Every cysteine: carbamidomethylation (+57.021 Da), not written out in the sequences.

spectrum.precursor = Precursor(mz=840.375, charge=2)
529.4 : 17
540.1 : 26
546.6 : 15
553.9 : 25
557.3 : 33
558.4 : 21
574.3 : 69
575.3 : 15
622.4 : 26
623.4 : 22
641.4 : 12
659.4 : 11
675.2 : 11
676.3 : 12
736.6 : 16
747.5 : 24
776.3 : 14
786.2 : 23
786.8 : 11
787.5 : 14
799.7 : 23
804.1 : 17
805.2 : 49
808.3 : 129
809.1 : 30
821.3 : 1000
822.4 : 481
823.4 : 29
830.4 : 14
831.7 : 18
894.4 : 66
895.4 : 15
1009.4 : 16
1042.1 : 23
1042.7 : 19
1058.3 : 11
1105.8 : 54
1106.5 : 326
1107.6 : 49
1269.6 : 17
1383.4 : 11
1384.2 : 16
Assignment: APQNYPN(deam)SANAAM(ox)ASR
Chance of being right: 50%
Could also be: APQNYPNSAN(deam)AAM(ox)ASR, probability 45%
Same sequence; the site is what is uncertain.
Precursor neutral mass: 1678.735 Da
Fragment matches for the first candidate:
y11^2+: 553.9
b5-17: 557.3
b5: 574.3
b5 iso1: 575.3
y6: 622.4
y14-18^2+: 747.5
b7: 786.2
y15^2+: 805.2
y9: 894.4
y9 iso1: 895.4
y11: 1106.5
y11 iso1: 1107.6

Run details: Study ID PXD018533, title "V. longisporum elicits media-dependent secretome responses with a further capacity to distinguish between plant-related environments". The sample comes from Verticillium longisporum. Sample conditions: strain: Vl43; material: culture supernatant (exoproteome); medium: simulated xylem medium; time: 4 days in test medium after 4 days pre-culture. Enzyme used for proteolysis: trypsin. How were the spectra acquired? On LTQ Orbitrap Velos, using CID. MS2 resolution: low (0.5 m/z tolerance).